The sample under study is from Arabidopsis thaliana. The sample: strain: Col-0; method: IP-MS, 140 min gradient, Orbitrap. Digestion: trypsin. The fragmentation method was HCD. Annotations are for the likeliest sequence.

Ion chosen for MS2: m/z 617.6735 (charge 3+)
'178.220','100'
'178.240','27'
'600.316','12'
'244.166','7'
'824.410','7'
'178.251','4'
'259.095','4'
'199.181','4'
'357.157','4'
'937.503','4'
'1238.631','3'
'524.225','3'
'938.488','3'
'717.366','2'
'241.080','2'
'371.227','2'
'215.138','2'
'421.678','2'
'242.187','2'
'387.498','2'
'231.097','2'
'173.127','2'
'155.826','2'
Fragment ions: y2 +PK 244.166; y5 +PMQ 600.316; y7 +SH 824.410; y8 +L 937.503; b2 +LK 242.187; b3 +E 371.227
Suggested sequence: LKEELSTLLSHPMQPK
Probability correct: 0.90
Modified residues: none | Formula: C82H139N21O25S | Calculated mass: 1849.9972 Da | Bonds covered: 6 of 15 | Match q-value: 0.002 | Measured neutral mass: 1849.999 Da